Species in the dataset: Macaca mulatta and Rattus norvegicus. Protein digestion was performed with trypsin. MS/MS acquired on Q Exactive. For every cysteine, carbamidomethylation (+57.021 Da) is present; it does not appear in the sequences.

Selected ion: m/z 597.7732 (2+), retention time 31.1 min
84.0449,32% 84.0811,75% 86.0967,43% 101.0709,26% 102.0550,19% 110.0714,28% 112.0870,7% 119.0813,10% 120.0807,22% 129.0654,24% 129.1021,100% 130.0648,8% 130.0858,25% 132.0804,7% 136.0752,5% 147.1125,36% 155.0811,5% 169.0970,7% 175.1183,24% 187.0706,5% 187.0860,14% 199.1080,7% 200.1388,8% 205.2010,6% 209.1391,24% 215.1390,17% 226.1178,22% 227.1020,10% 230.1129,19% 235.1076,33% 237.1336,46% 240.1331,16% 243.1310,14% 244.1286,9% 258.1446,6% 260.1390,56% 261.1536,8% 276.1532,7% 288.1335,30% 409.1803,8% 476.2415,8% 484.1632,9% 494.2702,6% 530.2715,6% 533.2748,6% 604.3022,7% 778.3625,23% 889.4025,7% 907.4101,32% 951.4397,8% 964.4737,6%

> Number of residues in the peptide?
11 amino acid residues.

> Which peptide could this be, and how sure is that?
TWESSGATNNK, very high

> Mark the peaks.
84.0449 E-H2O immonium; 84.0811 K-NH3 immonium; 102.0550 E immonium; 129.1021 y1-H2O+; 130.0858 y1-NH3+; 147.1125 y1+; 230.1129 internal GAT; 244.1286 y2-NH3+; 260.1390 a2+; 261.1536 y2+; 288.1335 b2+; 476.2415 y4+; 604.3022 y6+; 778.3625 y8+; 889.4025 y9-H2O+; 907.4101 y9+

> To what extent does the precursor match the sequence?
m/z (calc) = 597.7729; error = +0.5 ppm.

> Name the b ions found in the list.
b2.

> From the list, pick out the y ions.
y1, y2, y4, y6, y8 and y9.